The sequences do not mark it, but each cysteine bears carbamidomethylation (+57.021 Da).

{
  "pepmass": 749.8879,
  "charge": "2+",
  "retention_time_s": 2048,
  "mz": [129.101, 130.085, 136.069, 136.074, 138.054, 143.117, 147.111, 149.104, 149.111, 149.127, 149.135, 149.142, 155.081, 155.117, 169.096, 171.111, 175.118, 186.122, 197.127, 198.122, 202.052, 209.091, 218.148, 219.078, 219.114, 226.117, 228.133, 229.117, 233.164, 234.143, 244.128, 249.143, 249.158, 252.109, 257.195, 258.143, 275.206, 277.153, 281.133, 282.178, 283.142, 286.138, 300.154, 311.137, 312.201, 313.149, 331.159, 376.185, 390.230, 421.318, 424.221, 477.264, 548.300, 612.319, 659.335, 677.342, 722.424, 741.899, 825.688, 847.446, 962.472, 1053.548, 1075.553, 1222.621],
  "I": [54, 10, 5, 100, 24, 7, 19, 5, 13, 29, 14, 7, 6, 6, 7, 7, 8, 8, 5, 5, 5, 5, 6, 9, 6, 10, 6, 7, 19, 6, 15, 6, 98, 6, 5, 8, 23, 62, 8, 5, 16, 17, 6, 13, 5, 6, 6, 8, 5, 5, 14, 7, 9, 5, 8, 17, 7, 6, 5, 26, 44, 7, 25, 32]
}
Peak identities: 147.111 y1 +K; 275.206 y2 +K; 390.230 y3 +D; 477.264 y4 +S; 548.300 y5 +A; 677.342 y6 +E; 847.446 y8 +GI; 962.472 y9 +N[Deamidated]; 1075.553 y10 +L; 1222.621 y11 +F; 277.153 b2 +IY; 424.221 b3 +F; 129.101 y1-H2O; 130.085 y1-NH3; 257.195 y2-H2O; 659.335 y6-H2O; 249.158 a2; 143.117 int. GI-CO; 171.111 int. GI; 229.117 int. LN[Deamidated]; 244.128 int. DK; 283.142 int. YF-CO; 286.138 int. LN[Deamidated]G; 300.154 int. GIE; 311.137 int. YF; 313.149 int. SDK-H2O; 331.159 int. SDK; 376.185 int. FLN[Deamidated]; 136.074 immonium Y
Call: IYFLN[Deamidated]GIEASDKK
Confidence: 99%
Alternative assignments: nothing close
Molecular formula: C69H107N15O22
Precursor error: -6.8 ppm
Explained intensity: 70%
Precursor neutral mass: 1497.761 Da
Residues whose order the peaks leave open: I1-Y2, G6-I7

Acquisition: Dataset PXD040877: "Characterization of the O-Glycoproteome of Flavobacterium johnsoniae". Species of origin: Flavobacterium johnsoniae UW101. Sample details: strain: UW101; material: soluble fraction; extract: SDS-PAGE gel bands, trypsin digest. The peptides result from digestion with trypsin. The measurements were made on Orbitrap Fusion Lumos.